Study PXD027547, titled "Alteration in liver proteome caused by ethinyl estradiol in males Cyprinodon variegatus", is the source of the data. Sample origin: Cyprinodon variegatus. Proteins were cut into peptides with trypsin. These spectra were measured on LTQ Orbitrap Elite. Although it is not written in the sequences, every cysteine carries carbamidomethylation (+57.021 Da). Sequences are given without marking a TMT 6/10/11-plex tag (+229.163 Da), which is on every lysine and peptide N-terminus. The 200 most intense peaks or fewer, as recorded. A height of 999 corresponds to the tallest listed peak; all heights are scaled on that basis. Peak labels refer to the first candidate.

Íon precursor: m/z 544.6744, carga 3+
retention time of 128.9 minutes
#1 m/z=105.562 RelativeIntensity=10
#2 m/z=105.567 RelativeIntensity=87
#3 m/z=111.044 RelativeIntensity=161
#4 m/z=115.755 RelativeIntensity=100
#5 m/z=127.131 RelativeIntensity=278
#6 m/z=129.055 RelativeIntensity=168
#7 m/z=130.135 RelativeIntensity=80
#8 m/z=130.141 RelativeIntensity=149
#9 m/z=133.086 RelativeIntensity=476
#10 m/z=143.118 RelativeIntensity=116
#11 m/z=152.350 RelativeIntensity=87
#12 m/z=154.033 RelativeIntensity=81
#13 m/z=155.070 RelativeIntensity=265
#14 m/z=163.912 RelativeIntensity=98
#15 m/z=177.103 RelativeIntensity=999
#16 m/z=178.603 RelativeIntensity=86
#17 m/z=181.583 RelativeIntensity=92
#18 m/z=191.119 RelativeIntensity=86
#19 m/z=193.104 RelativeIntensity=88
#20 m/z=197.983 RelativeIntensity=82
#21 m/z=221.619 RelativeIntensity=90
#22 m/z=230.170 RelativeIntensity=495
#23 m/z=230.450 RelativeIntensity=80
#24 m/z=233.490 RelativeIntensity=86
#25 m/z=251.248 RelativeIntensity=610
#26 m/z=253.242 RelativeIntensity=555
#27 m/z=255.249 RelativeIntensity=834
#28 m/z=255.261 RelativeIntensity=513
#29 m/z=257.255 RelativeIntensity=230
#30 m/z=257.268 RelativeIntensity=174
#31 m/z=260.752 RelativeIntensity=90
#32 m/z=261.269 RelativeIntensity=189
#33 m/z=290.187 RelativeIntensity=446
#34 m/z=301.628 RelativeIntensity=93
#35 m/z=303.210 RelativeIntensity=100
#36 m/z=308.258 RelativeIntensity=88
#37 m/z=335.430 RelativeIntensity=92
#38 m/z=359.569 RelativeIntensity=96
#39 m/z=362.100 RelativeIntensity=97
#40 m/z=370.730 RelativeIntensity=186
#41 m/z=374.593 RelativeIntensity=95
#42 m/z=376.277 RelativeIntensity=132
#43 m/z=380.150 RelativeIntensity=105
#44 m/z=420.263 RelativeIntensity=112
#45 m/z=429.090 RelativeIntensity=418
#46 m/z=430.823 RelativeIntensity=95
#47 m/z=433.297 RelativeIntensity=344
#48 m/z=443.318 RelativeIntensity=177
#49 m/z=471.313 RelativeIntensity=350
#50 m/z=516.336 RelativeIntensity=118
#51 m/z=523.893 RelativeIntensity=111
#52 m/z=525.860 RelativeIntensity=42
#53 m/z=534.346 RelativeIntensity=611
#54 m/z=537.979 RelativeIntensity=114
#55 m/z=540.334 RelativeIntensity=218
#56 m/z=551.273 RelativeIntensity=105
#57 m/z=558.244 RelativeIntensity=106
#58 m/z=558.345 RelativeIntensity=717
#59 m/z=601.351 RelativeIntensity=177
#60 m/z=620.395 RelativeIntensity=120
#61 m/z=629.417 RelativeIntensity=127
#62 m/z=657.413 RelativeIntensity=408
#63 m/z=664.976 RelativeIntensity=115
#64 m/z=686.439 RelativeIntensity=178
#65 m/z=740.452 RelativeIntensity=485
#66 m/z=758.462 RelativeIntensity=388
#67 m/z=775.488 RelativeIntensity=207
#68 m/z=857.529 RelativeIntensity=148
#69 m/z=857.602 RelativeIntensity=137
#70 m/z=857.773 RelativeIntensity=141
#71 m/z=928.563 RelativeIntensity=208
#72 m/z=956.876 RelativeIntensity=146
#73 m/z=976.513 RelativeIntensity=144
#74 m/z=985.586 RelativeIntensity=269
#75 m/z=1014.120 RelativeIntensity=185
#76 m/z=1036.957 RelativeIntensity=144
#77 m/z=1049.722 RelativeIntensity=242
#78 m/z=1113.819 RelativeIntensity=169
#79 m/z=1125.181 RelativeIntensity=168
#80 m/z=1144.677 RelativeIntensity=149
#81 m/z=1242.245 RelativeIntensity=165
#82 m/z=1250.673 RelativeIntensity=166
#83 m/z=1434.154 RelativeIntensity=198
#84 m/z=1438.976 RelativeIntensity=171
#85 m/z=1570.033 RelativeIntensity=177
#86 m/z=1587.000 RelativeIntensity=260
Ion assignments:
reporter: 127.131
reporter: 130.135
reporter: 130.141
whole tag: 230.170
y1: 376.277
y2: 433.297
a3: 443.318
b3: 471.313
y3-H2O: 516.336
y3: 534.346
b4-H2O: 540.334
b4: 558.345
y4-H2O: 629.417
b5: 657.413
y5-H2O: 686.439
b6-H2O: 740.452
b6: 758.462
y6: 775.488
b7: 857.529
b8: 928.563
b9: 985.586
y10-NH3: 1144.677
Suggested sequence: AGISVTVAGLTGK
Probability correct: 0.99
Next best: n/a
Modified residues: only the fixed ones; Formula: C67[13C]8H132N16[15N]2O21; Calculated monoisotopic mass: 1631.0024 Da; Share of listed intensity explained: 34%; From protein: protein deglycase (A0A3Q2CVU6); Protein positions: 29-41; Precursor neutral mass: 1631.001 Da; Order taken from the database: A1-I3